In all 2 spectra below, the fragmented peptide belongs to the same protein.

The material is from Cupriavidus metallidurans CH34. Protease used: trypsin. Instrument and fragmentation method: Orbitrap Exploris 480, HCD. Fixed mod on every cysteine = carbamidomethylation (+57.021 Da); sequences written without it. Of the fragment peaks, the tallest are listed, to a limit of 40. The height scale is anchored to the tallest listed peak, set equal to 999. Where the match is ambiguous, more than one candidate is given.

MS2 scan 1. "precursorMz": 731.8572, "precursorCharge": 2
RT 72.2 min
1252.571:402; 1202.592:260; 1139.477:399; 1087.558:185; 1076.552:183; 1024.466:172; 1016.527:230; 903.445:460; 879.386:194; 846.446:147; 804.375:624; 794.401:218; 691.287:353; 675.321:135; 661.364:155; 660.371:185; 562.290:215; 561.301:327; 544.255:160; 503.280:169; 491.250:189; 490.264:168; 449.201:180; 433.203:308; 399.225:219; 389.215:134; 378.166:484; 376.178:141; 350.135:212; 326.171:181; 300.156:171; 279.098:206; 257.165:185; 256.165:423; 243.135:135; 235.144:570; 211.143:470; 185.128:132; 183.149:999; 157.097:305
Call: LPLDDDYQDQLK [99%]
Labelled peaks: 183.149 a2, 211.143 b2, 326.171 int PLD, 503.280 y4, 675.321 y11++, 794.401 y6, 1024.466 y8, 1139.477 y9, 1252.571 y10

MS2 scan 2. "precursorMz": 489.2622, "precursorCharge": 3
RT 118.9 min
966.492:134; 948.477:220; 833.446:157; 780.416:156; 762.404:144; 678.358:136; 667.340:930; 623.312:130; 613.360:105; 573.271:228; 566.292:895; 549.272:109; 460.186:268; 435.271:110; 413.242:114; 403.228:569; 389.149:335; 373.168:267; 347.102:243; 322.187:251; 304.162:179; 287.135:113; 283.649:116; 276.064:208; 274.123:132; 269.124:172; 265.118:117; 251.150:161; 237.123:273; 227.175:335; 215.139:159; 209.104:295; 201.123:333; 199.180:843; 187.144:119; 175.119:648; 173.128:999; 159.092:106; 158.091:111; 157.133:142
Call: LILCDALTYVER [99%]
Labelled peaks: 158.091 y1-NH3, 175.119 y1, 187.144 int LT-CO, 199.180 a2, 215.139 int LT, 227.175 b2, 237.123 int TY-CO, 265.118 int TY, 274.123 int LC, 276.064 int CD, 283.649 y4++, 287.135 y2-NH3, 304.162 y2, 347.102 int CDA, 389.149 int LCD, 403.228 y3, 460.186 int LCDA, 549.272 y4-NH3, 566.292 y4, 667.340 y5, 762.404 y6-H2O, 780.416 y6, 833.446 y7-H2O, 948.477 y8-H2O, 966.492 y8

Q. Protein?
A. Probable cytosol aminopeptidase (pepA, Q1LJJ6).

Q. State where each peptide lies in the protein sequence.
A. LILCDALTYVER (369-380), LPLDDDYQDQLK (432-443).

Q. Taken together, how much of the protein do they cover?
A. 5% (24 of 510 residues).